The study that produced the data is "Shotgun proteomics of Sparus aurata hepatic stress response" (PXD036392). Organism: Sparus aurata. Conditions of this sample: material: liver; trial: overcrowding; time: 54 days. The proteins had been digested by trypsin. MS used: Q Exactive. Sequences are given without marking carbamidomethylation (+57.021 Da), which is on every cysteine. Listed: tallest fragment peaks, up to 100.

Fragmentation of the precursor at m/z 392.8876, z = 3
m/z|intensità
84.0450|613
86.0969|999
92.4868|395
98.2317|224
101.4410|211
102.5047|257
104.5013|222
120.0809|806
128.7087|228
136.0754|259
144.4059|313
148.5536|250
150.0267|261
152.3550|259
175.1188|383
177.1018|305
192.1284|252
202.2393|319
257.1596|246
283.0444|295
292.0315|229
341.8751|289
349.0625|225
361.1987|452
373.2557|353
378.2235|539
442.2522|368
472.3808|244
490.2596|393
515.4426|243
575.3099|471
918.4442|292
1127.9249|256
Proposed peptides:
1) RGFQLSDVVR, probability 90%
PTMs: none
Formula: C51H85N17O15
Matched intensity: 38%
Bonds covered: 4 of 9
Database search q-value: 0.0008
Precursor neutral mass: 1175.641 Da
Fragment assignments:
84.0450	imm(Q-NH3)
86.0969	imm(L/I)
120.0809	imm(F)
175.1188	y(1)
257.1596	y(2)-NH3
361.1987	b(3)
373.2557	y(3)
575.3099	y(5)